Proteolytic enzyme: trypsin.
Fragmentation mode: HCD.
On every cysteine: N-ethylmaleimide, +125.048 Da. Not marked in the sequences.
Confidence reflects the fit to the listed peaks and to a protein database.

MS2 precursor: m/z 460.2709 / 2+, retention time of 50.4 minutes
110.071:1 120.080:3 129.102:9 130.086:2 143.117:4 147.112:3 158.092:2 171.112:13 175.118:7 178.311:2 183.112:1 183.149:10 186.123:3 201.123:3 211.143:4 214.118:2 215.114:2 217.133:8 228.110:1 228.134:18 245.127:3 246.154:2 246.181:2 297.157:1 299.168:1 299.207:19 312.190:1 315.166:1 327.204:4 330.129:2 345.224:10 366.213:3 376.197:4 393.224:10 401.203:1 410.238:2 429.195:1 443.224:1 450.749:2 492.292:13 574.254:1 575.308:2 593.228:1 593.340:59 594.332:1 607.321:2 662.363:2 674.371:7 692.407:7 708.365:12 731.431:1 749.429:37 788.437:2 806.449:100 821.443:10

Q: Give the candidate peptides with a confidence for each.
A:
- IGGVTVFAR (99%)

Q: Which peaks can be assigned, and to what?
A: 120.080 (immonium F); 143.117 (a2); 158.092 (y1-NH3); 171.112 (b2); 175.118 (y1); 183.112 (int(VT-H2O)); 201.123 (int(VT)); 214.118 (int(GGV)); 228.134 (b3); 246.154 (y2); 299.207 (a4); 315.166 (int(GGVT)); 327.204 (b4); 366.213 (y7-H2O 2+); 376.197 (y3-NH3); 393.224 (y3); 410.238 (b5-H2O); 492.292 (y4); 593.340 (y5); 692.407 (y6); 749.429 (y7); 788.437 (y8-H2O); 806.449 (y8)

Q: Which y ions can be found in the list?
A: y1, y2, y3, y4, y5, y6, y7 and y8.

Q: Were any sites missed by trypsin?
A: None were missed.